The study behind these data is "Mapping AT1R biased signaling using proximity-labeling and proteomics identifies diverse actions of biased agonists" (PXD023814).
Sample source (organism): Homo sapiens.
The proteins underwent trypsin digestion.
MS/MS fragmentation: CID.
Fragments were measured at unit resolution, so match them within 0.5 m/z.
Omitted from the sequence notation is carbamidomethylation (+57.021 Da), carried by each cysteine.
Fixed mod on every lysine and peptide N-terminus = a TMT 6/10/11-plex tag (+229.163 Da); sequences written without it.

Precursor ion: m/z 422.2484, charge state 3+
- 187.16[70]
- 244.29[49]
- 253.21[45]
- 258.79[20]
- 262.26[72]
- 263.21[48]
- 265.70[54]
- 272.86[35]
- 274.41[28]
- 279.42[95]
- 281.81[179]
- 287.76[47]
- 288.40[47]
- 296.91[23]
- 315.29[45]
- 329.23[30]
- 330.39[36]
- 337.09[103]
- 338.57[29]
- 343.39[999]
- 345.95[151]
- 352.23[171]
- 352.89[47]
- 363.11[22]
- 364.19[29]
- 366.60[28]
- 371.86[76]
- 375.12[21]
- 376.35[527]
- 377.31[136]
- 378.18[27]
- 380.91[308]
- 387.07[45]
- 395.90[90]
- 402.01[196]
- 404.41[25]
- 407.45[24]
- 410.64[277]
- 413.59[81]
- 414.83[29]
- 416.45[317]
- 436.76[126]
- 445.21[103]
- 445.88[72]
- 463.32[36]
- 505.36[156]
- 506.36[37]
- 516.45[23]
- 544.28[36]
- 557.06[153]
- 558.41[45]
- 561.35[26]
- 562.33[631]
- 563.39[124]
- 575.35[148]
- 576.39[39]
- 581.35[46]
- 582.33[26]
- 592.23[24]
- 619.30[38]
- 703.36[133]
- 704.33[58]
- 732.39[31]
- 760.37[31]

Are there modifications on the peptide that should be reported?
Nope.

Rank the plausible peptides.
1. FPTQGEK | secure, 99%

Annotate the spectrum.
* 281.81 = y3++
* 343.39 = b4-H2O++
* 345.95 = y4++
* 352.23 = b4++
* 376.35 = y1+
* 380.91 = b5++
* 416.45 = precursor-H2O+++
* 445.21 = b6++ or y6++
* 505.36 = y2+
* 506.36 = y2+ 13C
* 562.33 = y3+
* 563.39 = y3+ 13C
* 575.35 = b3+
* 576.39 = b3+ 13C
* 703.36 = b4+
* 704.33 = b4+ 13C
* 760.37 = b5+

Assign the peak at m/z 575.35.
The ion at m/z 575.35 is b3+, corresponding to the first 3 residues (FPT), charge 1+.

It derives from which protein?
Putative inactive phosphatidylinositol 4-kinase alpha-like protein P1 (PI4KAP1, Q8N8J0), residues 135 to 141; number of other genes with the same peptide: 2.